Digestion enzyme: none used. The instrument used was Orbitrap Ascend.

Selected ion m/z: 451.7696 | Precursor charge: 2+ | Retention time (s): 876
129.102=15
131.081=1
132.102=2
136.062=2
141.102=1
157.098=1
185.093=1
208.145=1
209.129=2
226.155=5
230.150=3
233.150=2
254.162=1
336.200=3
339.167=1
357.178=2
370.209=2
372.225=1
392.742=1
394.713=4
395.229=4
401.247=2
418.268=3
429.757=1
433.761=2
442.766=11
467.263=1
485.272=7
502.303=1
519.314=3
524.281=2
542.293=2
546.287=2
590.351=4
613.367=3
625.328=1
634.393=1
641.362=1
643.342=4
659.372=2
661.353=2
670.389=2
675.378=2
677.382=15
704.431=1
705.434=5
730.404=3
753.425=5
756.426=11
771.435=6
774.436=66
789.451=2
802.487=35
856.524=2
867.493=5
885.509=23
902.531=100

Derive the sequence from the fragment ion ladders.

Neutral precursor mass: 901.525 Da, from m/z 451.7696 at charge 2+.

y series, read from the C-terminus, starting from water plus a proton (19.018):
y1 132.102: +113.084 = L/I
y2 233.150: +101.048 = T
y4 418.268: +185.118 = tentatively G + K, order unknown
y5 519.314: +101.046 = T
y6 590.351: +71.037 = A
y7 677.382: +87.031 = S
y8 774.436: +97.054 = P
Gap between the last y ion and the whole peptide (MH+): 128.10 = K

b series, reading in from the N-terminus, initial value a proton (1.007):
b2 226.155: +225.148 = tentatively K + P, order unknown
b? 485.272: +259.117 = tentatively C + R, or K + M, or M + Q, order unknown
b? 613.367: +128.095 = K
b? 670.389: +57.022 = G
b? 771.435: +101.046 = T
Last b ion to whole peptide (MH+, less water): 113.09 = L/I

So the match is KPSATKGTL, and its mass works out to 901.523 Da. The masses do not tell L from I, so that choice is not read from the ladders.

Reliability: 0.99
Assigned peaks:
y1 132.10
b2-H2O 208.15
b2-NH3 209.13
b2 226.16
y2 233.15
internal-PSAT 357.18
y4 418.27
p-H2O++ 442.77
b5-H2O 467.26
b5 485.27
y5 519.31
internal-PSATKG 542.29
y6 590.35
b6 613.37
y7-H2O 659.37
b7 670.39
y7 677.38
b8-H2O 753.43
y8-H2O 756.43
b8 771.44
y8 774.44
p 902.53